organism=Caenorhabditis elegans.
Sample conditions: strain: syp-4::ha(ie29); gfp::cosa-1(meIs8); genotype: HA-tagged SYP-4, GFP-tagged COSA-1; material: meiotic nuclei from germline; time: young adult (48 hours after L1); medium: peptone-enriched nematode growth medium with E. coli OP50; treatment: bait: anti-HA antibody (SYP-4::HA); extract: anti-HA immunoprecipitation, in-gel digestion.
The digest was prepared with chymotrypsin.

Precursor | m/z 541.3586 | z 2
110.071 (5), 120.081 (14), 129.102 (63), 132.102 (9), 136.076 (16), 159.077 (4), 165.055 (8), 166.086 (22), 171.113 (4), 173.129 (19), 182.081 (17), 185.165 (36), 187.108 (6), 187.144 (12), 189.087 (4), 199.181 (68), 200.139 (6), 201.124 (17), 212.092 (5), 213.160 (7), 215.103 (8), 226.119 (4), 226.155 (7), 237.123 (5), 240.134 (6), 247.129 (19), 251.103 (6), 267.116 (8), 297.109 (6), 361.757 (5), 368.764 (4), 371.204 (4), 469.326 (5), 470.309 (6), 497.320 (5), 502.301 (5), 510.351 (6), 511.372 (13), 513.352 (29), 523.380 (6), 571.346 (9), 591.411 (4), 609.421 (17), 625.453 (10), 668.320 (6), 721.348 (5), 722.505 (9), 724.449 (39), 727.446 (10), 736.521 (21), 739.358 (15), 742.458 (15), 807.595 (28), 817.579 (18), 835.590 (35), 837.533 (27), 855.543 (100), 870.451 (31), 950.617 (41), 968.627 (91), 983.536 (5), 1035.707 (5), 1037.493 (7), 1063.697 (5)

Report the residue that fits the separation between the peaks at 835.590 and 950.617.
Peak-to-peak difference 115.027; matches aspartate (D), residue mass 115.027.

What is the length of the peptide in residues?
Length: 9 residues.

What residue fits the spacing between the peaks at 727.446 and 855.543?
The gap equals 128.097 and corresponds to lysine (K), which has a residue mass of 128.095.

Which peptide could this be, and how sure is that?
IIKRPKVDL, probability 99%

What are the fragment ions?
y_1 (132.102), y_2 (247.129), y_5 (571.346), y_6 (727.446), y_7 (855.543), y_8 (968.627), b_4 (511.372), b_6 (736.521), b_6^2 (368.764), b_7 (835.590), b_8 (950.617), y_7-H2O (837.533), b_7-H2O (817.579), a_2 (199.181), a_7 (807.595), internal VD-CO (187.108), internal VD (215.103), internal PK (226.155), internal KRPK (510.351)

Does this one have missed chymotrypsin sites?
None present.

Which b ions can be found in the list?
b4, b6, b7 and b8.